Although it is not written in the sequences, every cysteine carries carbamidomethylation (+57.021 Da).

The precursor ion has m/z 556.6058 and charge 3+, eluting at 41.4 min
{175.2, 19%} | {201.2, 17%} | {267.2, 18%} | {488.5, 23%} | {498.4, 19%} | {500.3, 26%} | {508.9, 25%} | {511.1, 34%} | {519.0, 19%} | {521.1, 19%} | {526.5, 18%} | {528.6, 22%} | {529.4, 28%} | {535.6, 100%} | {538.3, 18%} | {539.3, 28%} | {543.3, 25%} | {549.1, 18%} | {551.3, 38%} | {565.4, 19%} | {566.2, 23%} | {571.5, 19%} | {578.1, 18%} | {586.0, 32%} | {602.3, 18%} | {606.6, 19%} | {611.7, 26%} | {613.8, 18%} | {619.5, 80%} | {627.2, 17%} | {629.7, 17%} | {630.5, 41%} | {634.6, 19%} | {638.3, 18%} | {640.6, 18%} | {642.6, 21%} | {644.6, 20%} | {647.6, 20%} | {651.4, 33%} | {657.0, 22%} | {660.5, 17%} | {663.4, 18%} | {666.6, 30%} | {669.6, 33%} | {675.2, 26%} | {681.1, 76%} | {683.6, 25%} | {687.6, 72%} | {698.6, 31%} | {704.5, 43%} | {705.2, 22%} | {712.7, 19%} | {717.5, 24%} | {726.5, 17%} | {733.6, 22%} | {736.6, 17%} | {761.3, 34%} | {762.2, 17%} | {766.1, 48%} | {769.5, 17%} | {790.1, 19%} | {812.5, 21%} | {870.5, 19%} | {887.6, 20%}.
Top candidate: M[Oxidation]FDELEQEAKQKR
Chance of being right: 99%
Next best: none
Formula: C70H114N20O25S
Monoisotopic mass: 1666.7985 Da
Share of listed intensity explained: 23%
Bonds covered: 9 of 12
Protein match: Ankyrin-2 isoform X1 (ANK2, A0ABM5GJJ7)
Location: 2559-2571
Species: Pogona vitticeps
Order not fixed by the main ion series: D3-E4, Q7-E8, A9-K10
Identified fragments: 175.2 -> y1 | 267.2 -> a2 | 508.9 -> y8(2+) | 521.1 -> b4-H2O | 539.3 -> b4 | 565.4 -> y9(2+) | 619.5 -> b10(2+) | 630.5 -> y5 | 683.6 -> b11(2+) | 687.6 -> y11(2+) | 761.3 -> y12(2+) | 887.6 -> y7

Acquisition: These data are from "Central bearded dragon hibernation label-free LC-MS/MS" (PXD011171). The specimen is from Pogona vitticeps. Tissue homogenized in RIPA buffer with protease inhibitors, trypsin digestion, nanoLC C18 60 min gradient, Orbitrap Fusion Lumos positive DDA, HCD with ion-trap MS2, label-free quantification, Mascot search. The proteins were cleaved with trypsin. Spectrometer: Orbitrap Fusion Lumos. Fragment m/z values are accurate only to about 0.5.